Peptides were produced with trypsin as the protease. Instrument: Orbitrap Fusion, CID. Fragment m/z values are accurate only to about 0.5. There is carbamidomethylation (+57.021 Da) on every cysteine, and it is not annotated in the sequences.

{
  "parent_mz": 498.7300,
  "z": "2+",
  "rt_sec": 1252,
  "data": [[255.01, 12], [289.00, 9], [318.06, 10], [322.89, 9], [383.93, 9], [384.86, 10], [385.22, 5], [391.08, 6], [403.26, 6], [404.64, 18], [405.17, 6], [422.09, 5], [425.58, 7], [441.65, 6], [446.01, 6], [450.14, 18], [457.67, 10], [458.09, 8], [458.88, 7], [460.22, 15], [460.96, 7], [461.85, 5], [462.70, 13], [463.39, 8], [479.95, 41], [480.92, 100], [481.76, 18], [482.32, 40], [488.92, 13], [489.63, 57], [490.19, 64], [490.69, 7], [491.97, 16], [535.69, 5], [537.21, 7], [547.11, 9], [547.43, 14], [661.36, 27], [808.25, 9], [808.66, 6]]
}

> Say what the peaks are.
289.00: y(3) | 403.26: y(5) | 460.22: y(6) | 547.43: y(7) | 661.36: y(8) | 808.25: y(9) | 404.64: y(9) 2+ | 450.14: b(4) | 537.21: b(5) | 385.22: y(5)-H2O | 318.06: b(3)-H2O | 422.09: a(4) | 489.63: parent-H2O 2+

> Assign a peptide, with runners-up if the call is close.
STFNSGGGGGR
Confidence in the match: firm, 99%

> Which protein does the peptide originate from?
UDP-glucuronic acid decarboxylase 1 (UXS1, Q8VZC0), residues 97 to 107; number of other genes with the same peptide: 2.

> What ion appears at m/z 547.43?
The peak at m/z 547.43 is y(7): the last 7 residues (SGGGGGR), charge 1+.

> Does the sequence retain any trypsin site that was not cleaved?
There are none.

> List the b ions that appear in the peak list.
b4 and b5.